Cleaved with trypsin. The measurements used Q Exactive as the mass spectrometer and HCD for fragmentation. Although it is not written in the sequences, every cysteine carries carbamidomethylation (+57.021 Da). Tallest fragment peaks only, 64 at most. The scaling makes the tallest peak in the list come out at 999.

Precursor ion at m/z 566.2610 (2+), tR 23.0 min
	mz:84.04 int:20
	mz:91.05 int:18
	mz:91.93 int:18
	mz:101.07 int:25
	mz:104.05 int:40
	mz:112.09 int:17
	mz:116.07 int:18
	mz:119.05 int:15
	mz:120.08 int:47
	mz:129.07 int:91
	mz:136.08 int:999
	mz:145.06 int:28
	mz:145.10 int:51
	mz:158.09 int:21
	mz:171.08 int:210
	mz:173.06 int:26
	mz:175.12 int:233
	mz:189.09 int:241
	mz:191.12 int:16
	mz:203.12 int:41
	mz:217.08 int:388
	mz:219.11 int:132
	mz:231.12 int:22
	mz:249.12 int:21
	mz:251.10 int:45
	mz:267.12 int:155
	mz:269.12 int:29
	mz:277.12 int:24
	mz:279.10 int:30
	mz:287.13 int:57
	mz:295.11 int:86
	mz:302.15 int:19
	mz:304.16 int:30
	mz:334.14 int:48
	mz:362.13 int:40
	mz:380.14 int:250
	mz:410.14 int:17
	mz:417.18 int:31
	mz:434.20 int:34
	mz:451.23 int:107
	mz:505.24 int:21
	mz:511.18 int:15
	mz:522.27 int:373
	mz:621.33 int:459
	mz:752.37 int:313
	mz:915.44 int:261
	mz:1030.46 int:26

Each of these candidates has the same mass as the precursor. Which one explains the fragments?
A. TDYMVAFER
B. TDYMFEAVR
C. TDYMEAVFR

A = TDYMVAFER. Number of matched b and y ions: 11 for A, 8 for B and 8 for C.

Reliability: confident
Peak identities:
175.12 → y1
304.16 → y2
451.23 → y3
522.27 → y4
621.33 → y5
752.37 → y6
915.44 → y7
1030.46 → y8
217.08 → b2
380.14 → b3
511.18 → b4
158.09 → y1-17
287.13 → y2-17
434.20 → y3-17
505.24 → y4-17
362.13 → b3-18
189.09 → a2
191.12 → internal AF-28
203.12 → internal MV-28
219.11 → internal AF
231.12 → internal MV
249.12 → internal FE-28
251.10 → internal DY-28
267.12 → internal YM-28
277.12 → internal FE
279.10 → internal DY
295.11 → internal YM
302.15 → internal MVA
410.14 → internal DYM
84.04 → imm E-18
104.05 → imm M
112.09 → imm R-17
120.08 → imm F
136.08 → imm Y